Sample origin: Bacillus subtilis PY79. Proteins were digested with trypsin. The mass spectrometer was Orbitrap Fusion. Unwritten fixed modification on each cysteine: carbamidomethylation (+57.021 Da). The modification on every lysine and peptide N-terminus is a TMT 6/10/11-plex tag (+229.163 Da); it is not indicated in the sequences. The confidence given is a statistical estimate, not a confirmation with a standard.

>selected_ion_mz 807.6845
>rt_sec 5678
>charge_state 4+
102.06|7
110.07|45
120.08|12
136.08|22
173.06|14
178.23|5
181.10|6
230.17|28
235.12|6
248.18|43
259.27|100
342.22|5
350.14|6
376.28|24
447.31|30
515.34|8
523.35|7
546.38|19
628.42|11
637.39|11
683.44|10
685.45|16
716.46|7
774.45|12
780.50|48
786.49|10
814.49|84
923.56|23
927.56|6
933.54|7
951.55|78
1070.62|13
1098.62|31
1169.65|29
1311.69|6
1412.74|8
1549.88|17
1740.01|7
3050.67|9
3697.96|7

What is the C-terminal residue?
Residue: lysine (K).

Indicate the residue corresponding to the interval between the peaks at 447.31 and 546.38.
Spacing 99.07 -> valine (V), residue mass 99.07.

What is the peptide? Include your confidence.
LTALGEHFAPTLSALTGDEM(ox)FPHVAK
Chance of being right: 99%

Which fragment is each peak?
814.49 -> b6+ | 951.55 -> b7+ | 780.50 -> y5+ | 110.07 -> imm. H | 1098.62 -> b8+ | 447.31 -> y2+ | 1169.65 -> b9+ | 230.17 -> cleaved tag | 376.28 -> y1+ | 923.56 -> a7+ | 546.38 -> y3+ | 685.45 -> b5+ | 173.06 -> int GD | 1070.62 -> a8+ | 120.08 -> imm. F | 628.42 -> b4+ | 786.49 -> a6+ | 683.44 -> y4+ | 1412.74 -> y11-CH4SO+ | 515.34 -> b3+ | 102.06 -> imm. E | 933.54 -> b7-H2O+ | 235.12 -> int PH | 1311.69 -> y10-CH4SO+ | 927.56 -> y6+ | 342.22 -> y4++

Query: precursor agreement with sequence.
Calc. m/z 807.6848, error -0.4 ppm.

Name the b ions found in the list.
b3, b4, b5, b6, b7, b8 and b9.

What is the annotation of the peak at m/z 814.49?
It is b6+ at m/z 814.49: the first 6 residues (LTALGE), charge 1+.